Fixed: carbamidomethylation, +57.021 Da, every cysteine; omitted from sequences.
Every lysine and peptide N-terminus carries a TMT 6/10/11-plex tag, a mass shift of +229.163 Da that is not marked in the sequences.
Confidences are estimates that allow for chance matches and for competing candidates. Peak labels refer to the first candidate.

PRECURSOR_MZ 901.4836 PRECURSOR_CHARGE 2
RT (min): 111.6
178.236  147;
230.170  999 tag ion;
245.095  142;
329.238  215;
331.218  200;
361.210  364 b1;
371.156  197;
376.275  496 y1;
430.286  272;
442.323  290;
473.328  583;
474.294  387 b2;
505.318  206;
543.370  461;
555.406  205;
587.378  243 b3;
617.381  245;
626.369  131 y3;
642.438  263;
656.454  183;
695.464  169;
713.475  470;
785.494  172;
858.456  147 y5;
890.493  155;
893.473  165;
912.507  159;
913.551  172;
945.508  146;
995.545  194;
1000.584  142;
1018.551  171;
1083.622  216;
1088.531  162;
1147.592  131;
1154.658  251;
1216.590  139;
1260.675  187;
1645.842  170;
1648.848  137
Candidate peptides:
1. MLIQNDMTSYK (almost certain)
Modifications: only the fixed ones; Calculated monoisotopic mass: 1800.9520 Da; Mass error: +0.4 ppm; Explained intensity: 28%; Bonds covered: 6 of 10; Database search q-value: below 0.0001; From protein: medium-chain acyl-CoA ligase (ACSM3, A0ABI7Z2V9); Organism: Felis catus; Neutral mass: 1800.953 Da; Residues the ladder does not order: Q4-D6, M7-T8, S9-Y10
Likely co-fragmented peptide: TVIIEQSWGSPK (2+, m/z 902.02): b2 430.286, y2 473.328, b3 543.370, y4 617.381, b4 656.454, b5 785.494, y6 890.493, b6 913.551, b7 1000.584, y7 1018.551, y8 1147.592, y9 1260.675

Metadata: Sample species: Felis catus. Experimental condition: material: kidney cortex. Proteins were digested with trypsin. The instrument used was Orbitrap Fusion Lumos.